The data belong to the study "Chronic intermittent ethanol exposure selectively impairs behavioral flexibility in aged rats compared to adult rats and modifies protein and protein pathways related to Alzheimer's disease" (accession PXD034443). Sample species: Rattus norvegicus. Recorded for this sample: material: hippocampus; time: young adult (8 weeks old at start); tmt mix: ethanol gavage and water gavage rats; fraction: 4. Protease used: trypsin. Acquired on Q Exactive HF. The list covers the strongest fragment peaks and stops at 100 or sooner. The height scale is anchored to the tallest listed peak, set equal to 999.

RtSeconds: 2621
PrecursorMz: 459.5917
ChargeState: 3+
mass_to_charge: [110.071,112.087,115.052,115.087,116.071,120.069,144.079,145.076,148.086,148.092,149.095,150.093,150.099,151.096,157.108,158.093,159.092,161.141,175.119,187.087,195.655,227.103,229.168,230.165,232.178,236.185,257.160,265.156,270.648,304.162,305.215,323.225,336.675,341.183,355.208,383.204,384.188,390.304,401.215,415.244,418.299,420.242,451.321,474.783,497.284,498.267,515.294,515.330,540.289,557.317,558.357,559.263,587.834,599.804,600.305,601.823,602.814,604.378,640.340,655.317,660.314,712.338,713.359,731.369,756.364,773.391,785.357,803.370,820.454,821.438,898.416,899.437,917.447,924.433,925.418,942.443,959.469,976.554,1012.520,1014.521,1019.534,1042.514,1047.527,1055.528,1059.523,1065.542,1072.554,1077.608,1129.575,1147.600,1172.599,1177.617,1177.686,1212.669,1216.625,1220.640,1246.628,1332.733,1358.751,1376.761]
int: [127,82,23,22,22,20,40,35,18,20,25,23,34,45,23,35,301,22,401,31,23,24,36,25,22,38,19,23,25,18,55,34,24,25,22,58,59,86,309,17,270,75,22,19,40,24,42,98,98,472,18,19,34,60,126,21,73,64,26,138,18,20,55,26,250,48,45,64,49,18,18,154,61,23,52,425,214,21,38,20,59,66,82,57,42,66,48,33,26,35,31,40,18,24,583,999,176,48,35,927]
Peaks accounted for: 175.119 [y1], 304.162 [y2], 401.215 [y3], 557.317 [y4], 336.675 [y5(2+)], 773.391 [y6], 959.469 [y7], 418.299 [b1], 604.378 [b2], 820.454 [b4], 976.554 [b5], 601.823 [b7(2+)], 157.108 [y1-18], 158.093 [y1-17], 383.204 [y3-18], 384.188 [y3-17], 540.289 [y4-17], 270.648 [y4-17(2+)], 655.317 [y5-17], 756.364 [y6-17], 942.443 [y7-17], 390.304 [a1], 1376.761 [precursor], 559.263 [int. WTDR], 112.087 [immonium R-17], 159.092 [immonium W], 305.215 [whole tag]
Best match: (tmtpro)-IWTDRPER, probability 0.99
PTMs: a TMTpro tag on the N-terminus; Calculated monoisotopic mass: 1375.7533 Da; Intensity explained: 50%; Cleavages seen: 7 of 7; Source protein: Xaa-Pro aminopeptidase 1 (Xpnpep1, O54975)